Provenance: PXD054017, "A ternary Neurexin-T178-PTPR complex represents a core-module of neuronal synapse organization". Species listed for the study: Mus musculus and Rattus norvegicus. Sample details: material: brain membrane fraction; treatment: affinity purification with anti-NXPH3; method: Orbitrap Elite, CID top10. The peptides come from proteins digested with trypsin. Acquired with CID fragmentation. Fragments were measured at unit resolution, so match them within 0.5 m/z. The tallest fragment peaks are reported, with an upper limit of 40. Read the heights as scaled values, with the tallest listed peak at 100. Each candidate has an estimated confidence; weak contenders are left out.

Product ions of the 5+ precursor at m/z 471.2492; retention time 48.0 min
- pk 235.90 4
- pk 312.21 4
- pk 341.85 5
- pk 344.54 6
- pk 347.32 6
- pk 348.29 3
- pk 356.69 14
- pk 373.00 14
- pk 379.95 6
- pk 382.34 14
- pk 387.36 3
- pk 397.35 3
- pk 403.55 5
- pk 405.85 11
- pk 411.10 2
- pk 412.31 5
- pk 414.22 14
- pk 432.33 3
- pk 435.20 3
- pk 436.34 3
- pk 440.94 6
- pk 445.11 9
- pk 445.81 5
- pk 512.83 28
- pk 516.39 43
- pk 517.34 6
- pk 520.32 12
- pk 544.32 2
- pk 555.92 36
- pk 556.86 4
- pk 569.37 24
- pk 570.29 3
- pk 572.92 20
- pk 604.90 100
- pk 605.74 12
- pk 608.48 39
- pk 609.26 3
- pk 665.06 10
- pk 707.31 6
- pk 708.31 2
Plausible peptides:
1. KVAAGHELQPLAIVDQRPSS[+79.9663]R - low
2. KVAAGHELQPLAIVDQRPS[+79.9663]SR - low
Observed mass: 2351.210 Da
Assignments, assuming the first:
y6^2 405.85
y8^2 512.83
y9^2 569.37
y10^2 604.90
b11^2 572.92
b11^3 382.34
b12^2 608.48
b13^2 665.06
y3-H2O 411.10
y6-H3PO4^2 356.69
y7-H3PO4^2 414.22
y9-H3PO4^2 520.32
y10-H3PO4^2 555.92
b10^2 or y13^3 516.39